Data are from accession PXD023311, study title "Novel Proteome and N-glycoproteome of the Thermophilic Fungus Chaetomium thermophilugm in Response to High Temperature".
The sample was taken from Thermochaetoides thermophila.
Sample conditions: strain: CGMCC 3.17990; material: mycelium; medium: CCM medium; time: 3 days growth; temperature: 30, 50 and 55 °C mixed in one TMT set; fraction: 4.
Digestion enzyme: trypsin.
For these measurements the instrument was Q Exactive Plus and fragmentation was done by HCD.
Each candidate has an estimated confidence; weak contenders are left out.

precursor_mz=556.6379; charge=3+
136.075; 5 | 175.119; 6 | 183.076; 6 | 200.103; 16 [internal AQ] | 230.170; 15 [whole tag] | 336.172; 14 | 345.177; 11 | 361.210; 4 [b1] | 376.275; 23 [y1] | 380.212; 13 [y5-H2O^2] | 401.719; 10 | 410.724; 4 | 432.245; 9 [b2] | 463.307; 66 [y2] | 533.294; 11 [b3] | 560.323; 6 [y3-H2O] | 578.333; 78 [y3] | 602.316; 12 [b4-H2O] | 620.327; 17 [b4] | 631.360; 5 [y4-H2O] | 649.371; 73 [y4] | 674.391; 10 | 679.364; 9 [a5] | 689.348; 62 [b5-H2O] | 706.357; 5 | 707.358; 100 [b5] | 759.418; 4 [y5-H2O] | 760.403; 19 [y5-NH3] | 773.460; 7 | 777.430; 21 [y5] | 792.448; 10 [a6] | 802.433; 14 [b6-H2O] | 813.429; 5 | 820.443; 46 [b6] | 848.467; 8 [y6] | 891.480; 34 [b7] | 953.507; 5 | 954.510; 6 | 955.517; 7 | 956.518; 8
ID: (tmt)-MATSSLAQADSK(tmt), probability 99%
Modifications: a TMT 6/10/11-plex tag on the N-terminus and a TMT 6/10/11-plex tag on K12
Monoisotopic mass: 1666.8966 Da
Precursor mass error: -2.8 ppm
Bonds covered: 11 of 11
Source protein: coproporphyrinogen oxidase (CTHT_0005000, G0RY10)
Location: 1-12
Species: Chaetomium thermophilum
Residues the ladder does not order: none